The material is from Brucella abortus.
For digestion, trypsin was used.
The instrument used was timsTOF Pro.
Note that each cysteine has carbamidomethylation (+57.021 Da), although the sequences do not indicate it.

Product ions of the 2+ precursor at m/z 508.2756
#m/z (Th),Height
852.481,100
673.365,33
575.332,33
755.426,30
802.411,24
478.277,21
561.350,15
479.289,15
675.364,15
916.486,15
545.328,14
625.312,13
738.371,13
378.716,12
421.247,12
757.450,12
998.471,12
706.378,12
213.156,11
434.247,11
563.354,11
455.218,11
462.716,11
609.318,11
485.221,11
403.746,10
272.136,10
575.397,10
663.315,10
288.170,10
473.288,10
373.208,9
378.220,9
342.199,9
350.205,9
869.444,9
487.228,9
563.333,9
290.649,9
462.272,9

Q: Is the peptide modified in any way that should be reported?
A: Nope.

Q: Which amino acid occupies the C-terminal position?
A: Lysine, K.

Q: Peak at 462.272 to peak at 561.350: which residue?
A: The step is 99.078; valine (V) has residue mass 99.068 and matches it.

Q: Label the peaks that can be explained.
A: y7^2 (378.220), y4 (462.272), y5 (561.350), internal PGHVAL (575.332), b6 (625.312), y7 (755.426), y8 (852.481), b8 (869.444)

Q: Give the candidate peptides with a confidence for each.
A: YPGHVALMK
Confidence in the match: 0.99